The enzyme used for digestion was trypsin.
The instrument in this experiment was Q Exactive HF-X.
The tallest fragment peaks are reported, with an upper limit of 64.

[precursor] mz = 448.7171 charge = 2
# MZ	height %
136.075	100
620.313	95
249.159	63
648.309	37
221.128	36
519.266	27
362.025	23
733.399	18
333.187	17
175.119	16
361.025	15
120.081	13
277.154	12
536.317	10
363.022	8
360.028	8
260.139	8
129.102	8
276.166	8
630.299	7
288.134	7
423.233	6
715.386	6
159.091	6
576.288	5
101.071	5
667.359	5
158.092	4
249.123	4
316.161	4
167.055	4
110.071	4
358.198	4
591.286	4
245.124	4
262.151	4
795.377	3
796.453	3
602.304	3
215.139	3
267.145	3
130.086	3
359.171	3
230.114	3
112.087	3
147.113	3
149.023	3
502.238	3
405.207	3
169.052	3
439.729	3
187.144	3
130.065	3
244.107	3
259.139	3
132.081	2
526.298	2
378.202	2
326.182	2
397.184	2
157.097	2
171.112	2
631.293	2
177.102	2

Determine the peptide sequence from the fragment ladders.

Precursor: m/z 448.7171; charge: 2+; neutral mass: 895.420 Da.

y series, C-terminal end first, starting from the mass of water plus a proton (19.018):
y1 175.119: +156.101 = R
y2 276.166: +101.047 = T
y3 405.207: +129.041 = E
y4 591.286: +186.079 = W
y5 648.309: +57.023 = G
y6 795.377: +147.068 = F
Beyond the last y ion, up to the whole peptide (MH+): 101.05 = T

Peptide match TFGWETR; calc. mass 895.419 Da.

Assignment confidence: 99%
Assignments:
112.09: R-17 immonium
120.08: F immonium
158.09: y1-17
159.09: W immonium
175.12: y1
221.13: a2
249.12: b2
259.14: y2-17
276.17: y2
288.13: b3-18
405.21: y3
591.29: y4
630.30: y5-18
648.31: y5
795.38: y6